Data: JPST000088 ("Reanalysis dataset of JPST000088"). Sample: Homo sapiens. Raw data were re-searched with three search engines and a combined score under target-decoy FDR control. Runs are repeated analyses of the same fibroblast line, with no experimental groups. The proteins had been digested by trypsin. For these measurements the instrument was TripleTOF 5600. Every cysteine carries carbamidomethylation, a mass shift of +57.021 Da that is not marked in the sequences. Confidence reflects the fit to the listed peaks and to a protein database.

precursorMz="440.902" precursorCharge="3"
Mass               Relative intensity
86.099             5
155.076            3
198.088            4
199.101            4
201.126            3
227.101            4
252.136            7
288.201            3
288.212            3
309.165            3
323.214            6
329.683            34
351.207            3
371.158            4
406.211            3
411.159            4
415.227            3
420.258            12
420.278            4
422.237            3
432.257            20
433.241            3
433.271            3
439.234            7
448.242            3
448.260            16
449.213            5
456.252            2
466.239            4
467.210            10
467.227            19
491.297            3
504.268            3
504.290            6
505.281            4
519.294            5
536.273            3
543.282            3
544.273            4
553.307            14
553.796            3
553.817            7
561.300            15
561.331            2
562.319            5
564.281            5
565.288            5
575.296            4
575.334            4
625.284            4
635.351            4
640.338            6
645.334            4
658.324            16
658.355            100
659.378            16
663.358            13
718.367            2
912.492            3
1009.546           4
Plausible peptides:
- GSAPPGPVPEGSIR | very high, 99%
Modifications: none
Explained intensity: 64%
Protein match: Glutathione S-transferase omega-1 (GSTO1, P78417)
Position in protein: 12-25
Organism: Homo sapiens
Measured neutral mass: 1319.684 Da
Residues whose order the peaks leave open: G1-A3, G11-S12, I13-R14
Identified fragments: 86.099: imm L/I | 198.088: b3-H2O | 201.126: int(SI) | 227.101: int(PE) | 252.136: int(PPG) | 288.201: y2 | 329.683: y6^2 | 351.207: int(PGPV) | 371.158: int(PEGS) | 415.227: y4-NH3 | 432.257: y4 | 439.234: a6 | 448.260: int(PPGPV) | 449.213: b6-H2O | 456.252: y9^2 | 467.227: b6 | 544.273: y5-NH3 | 553.307: y11^2 | 561.300: y5 | 564.281: b7 | 635.351: a8 | 640.338: y6-H2O | 645.334: b8-H2O | 658.355: y6 | 663.358: b8